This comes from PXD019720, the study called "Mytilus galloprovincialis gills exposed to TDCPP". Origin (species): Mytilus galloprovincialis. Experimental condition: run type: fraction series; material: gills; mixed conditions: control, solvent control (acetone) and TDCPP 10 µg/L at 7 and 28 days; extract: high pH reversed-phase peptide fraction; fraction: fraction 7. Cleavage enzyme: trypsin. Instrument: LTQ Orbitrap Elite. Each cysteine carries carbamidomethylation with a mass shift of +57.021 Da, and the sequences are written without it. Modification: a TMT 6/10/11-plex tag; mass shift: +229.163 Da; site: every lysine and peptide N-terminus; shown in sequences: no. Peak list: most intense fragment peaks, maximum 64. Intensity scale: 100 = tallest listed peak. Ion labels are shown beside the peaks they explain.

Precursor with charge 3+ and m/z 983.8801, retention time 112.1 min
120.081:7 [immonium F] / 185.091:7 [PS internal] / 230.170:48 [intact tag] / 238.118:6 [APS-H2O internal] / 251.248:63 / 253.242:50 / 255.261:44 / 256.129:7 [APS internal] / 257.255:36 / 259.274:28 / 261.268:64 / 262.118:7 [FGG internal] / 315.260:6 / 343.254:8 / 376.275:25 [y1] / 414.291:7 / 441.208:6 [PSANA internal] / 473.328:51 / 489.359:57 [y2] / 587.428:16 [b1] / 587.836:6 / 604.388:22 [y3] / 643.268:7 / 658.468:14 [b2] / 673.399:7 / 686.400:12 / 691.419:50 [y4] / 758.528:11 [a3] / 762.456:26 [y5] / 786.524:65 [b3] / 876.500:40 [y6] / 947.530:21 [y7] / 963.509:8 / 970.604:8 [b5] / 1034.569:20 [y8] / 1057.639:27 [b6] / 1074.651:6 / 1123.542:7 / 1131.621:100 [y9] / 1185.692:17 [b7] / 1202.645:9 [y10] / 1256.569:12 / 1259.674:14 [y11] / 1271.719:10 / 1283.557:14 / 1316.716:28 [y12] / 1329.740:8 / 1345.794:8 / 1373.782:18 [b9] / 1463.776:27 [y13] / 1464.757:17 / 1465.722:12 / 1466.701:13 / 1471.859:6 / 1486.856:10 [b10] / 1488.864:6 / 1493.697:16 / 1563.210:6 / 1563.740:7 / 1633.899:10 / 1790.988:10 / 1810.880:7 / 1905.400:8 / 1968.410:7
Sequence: KAQPSSQSTIFGGAPSANASDLK
Estimated confidence: very high, 99%
Competing matches: none close
Mods: only the fixed ones
Molecular formula: C120[13C]12H216N31[15N]3O41
Calculated monoisotopic mass: 2948.6176 Da
Mass error: +0.3 ppm
Cleavages seen: 20 of 22
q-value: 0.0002
Protein's organism: Mytilus galloprovincialis
Observed mass: 2948.618 Da
Residues whose order the peaks leave open: P4-S5, S8-T9